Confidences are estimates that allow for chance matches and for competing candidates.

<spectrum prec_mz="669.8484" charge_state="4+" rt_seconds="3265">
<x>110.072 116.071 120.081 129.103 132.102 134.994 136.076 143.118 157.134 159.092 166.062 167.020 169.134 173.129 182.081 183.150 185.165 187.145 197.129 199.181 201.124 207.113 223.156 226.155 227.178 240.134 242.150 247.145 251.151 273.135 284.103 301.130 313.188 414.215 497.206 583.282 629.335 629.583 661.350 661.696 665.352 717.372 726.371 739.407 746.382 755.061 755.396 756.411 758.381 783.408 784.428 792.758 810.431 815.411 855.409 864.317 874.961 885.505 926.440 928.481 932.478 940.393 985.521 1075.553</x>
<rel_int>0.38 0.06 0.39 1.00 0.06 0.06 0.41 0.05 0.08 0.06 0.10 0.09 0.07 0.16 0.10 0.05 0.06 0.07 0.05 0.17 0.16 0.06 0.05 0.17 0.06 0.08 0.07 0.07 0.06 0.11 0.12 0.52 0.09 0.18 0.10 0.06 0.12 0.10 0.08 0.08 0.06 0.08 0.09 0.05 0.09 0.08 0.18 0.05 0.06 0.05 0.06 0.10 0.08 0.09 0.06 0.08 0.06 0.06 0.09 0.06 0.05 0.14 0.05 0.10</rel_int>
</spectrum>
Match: YHIISSNLEKIVNPKGEEKPSMY, probability 0.99
Chemical formula: C120H190N30O37S
Calculated mass: 2675.3629 Da
Precursor error: +0.6 ppm
Intensity explained: 41%
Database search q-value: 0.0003
Protein match: Proteasome activator complex subunit 2 (PSME2, Q9UL46)
Residues: 217-239
Precursor neutral mass: 2675.364 Da
Ion assignments:
301.130	b2
136.076	imm(Y)
110.072	imm(H)
414.215	b3
755.396	y20^3 M+1
940.393	y8
273.135	a2
497.206	y4
182.081	y1
792.758	y21^3
1075.553	y19^2
746.382	y13^2
313.188	internal KPS
815.411	b7
717.372	y19^3
755.061	y20^3
810.431	y14^2
928.481	b8
665.352	p-H2O^4
874.961	y15^2
583.282	y10^2
756.411	b13^2

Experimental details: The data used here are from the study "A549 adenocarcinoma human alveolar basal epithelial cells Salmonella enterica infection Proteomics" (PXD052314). Species in the dataset: Escherichia coli and Homo sapiens. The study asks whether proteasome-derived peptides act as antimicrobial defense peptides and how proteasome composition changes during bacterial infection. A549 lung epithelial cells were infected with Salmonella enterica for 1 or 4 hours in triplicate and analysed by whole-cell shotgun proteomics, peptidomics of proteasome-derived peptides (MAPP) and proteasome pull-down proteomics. Protease: none. The instrument in this experiment was Orbitrap Exploris 480; ions were fragmented by HCD.